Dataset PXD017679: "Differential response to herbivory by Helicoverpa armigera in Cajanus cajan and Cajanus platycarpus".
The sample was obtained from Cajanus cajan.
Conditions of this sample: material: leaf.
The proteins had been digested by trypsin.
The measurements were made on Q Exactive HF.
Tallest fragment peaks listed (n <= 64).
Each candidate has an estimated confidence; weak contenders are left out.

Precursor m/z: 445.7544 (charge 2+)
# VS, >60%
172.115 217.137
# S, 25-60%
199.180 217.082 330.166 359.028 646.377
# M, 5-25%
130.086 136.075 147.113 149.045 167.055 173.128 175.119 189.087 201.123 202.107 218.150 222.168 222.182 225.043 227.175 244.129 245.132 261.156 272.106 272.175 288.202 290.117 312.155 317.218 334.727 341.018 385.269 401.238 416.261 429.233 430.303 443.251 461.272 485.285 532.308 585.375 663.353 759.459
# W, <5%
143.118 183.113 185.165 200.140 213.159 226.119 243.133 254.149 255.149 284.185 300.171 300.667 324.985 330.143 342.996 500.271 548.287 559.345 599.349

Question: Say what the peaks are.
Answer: y1 +K at 147.113, y2 +A at 218.150, y3 +V at 317.218, y4 +L at 430.303, y5 +E at 559.345, y6 +S at 646.377, y7 +I at 759.459, b2 +MI at 245.132, y1-NH3 at 130.086, y2-H2O at 200.140, y2-NH3 at 201.123, a2 at 217.137, internal ISE-H2O at 312.155, internal ISE at 330.166, internal SELV at 429.233, internal ISEL at 443.251

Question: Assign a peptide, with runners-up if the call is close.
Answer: MISELVAK - 0.99

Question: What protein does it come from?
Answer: COBW domain-containing protein 1 (KK1_008156, A0A151U838), residues 164 to 171 (not unique: other genes encoding it, 1).

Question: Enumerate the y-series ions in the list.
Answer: y1, y2, y3, y4, y5, y6 and y7.

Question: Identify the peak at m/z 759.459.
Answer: m/z: 759.459 | Ion: y7 | Description: the last 7 residues (ISELVAK), charge 1+

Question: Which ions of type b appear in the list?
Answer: b2.